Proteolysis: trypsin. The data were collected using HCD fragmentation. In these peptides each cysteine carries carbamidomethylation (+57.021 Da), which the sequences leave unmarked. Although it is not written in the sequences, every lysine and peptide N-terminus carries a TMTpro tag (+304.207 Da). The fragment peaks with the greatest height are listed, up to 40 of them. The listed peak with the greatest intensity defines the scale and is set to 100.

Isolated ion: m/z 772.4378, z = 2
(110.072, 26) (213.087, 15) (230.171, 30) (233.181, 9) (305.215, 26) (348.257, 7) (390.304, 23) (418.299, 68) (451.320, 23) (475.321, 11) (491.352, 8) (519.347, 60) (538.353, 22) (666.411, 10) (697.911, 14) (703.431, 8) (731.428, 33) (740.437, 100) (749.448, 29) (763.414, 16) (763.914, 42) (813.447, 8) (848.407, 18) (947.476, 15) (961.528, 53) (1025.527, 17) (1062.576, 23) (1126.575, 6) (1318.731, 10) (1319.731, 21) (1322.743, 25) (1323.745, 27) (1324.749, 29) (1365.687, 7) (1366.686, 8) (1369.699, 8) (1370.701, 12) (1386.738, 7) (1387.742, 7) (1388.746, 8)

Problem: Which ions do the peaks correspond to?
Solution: 740.437 (precursor-CH4SO^2); 418.299 (b1); 519.347 (b2); 961.528 (y6-CH4SO); 731.428 (b4); 749.448 (y4-CH4SO); 305.215 (intact tag); 1062.576 (y7-CH4SO); 390.304 (a1); 451.320 (y1); 538.353 (y2); 1025.527 (y6); 666.411 (y3); 813.447 (y4); 491.352 (a2); 703.431 (a4); 1126.575 (y7)

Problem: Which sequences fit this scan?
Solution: LTPDM(+15.99)QSK
Match probability: 0.99